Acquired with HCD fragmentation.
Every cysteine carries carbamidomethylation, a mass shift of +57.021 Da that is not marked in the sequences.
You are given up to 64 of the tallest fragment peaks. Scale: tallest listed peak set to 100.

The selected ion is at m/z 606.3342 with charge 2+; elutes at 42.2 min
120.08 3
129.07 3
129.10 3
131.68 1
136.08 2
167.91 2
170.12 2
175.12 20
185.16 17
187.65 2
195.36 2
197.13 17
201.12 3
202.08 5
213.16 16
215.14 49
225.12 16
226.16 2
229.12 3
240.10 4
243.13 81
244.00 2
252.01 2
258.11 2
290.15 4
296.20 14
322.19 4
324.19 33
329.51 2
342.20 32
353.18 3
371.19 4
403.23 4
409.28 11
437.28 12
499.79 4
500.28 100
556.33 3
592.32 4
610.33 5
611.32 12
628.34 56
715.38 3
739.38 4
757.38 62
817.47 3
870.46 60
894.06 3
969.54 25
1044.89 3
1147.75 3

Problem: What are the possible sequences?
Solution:
- ELVLEQPLDR (very high, 99%)

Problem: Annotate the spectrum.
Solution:
y4 500.28
b2 243.13
y6 757.38
y7 870.46
y5 628.34
a2 215.14
b3-H2O 324.19
b3 342.20
y8 969.54
y1 175.12
int LV-CO 185.16
int LV 213.16
b2-H2O 225.12
b4-H2O 437.28
y5-NH3 611.32
y5-H2O 610.33
y6-H2O 739.38
int LEQ 371.19
y3 403.23
int EQ-H2O 240.10
y2 290.15
int LEQ-H2O 353.18
int LD 229.12
int LD-CO 201.12
int EQ 258.11

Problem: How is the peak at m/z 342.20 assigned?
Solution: m/z 342.20 represents b3, namely the first 3 residues (ELV), charge 1+.

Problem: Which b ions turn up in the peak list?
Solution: b2 and b3.

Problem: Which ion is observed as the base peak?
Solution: The ion at m/z 500.28 is y4, corresponding to the last 4 residues (PLDR), charge 1+.